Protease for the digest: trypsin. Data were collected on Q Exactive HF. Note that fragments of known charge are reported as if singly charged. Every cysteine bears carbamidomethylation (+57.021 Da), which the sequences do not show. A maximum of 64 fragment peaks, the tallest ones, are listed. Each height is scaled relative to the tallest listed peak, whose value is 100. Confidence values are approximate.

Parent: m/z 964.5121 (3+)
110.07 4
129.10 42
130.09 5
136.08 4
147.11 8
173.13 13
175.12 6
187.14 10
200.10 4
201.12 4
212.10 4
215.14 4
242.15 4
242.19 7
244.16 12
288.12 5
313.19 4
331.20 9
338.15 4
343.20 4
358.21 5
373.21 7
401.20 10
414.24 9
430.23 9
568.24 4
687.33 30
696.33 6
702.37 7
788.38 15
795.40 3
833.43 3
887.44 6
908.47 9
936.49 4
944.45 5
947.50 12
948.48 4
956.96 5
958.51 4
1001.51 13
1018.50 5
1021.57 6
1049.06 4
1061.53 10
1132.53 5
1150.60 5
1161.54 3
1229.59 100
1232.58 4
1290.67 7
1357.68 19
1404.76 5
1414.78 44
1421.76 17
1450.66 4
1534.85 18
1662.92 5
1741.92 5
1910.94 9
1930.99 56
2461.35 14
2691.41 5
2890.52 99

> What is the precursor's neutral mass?
From (m/z − 1.00728) × 3 we get 2890.514 Da.

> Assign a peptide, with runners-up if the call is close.
SLN[Deamidated]DHKVLLEGTLLKPNMVTPGSDSPK
Confidence in the match: 95%

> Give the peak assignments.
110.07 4 imm H
129.10 42 y1-H2O
130.09 5 y1-NH3
136.08 4 n/a
147.11 8 y1
173.13 13 a2
175.12 6 n/a
187.14 10 internal TL-CO
200.10 4 n/a
201.12 4 b2
212.10 4 internal PN
215.14 4 internal TL
242.15 4 n/a
242.19 7 internal LK
244.16 12 y2
288.12 5 internal EGT
313.19 4 y3-H2O
331.20 9 y3
338.15 4 n/a
343.20 4 n/a
358.21 5 n/a
373.21 7 n/a
401.20 10 internal LEGT
414.24 9 n/a
430.23 9 n/a
568.24 4 b5
687.33 30 y7
696.33 6 b6
702.37 7 b13-H2O^2
788.38 15 y8
795.40 3 b7
833.43 3 n/a
887.44 6 y9
908.47 9 b8
936.49 4 n/a
944.45 5 n/a
947.50 12 n/a
948.48 4 n/a
956.96 5 n/a
958.51 4 p-H2O^3
1001.51 13 n/a
1018.50 5 y10
1021.57 6 b9
1049.06 4 y20^2
1061.53 10 n/a
1132.53 5 y11
1150.60 5 b10
1161.54 3 n/a
1229.59 100 y12
1232.58 4 n/a
1290.67 7 b12-H2O
1357.68 19 y13
1404.76 5 n/a
1414.78 44 n/a
1421.76 17 b13
1450.66 4 n/a
1534.85 18 b14
1662.92 5 b15
1741.92 5 y17
1910.94 9 n/a
1930.99 56 n/a
2461.35 14 y23
2691.41 5 y25
2890.52 99 n/a

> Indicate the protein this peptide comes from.
Fructose-bisphosphate aldolase (LOC100832935, I1GXE4), residues 212 to 238.

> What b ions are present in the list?
b2, b5, b6, b7, b8, b9, b10, b13, b14 and b15.

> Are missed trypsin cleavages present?
After K6; 1 in total.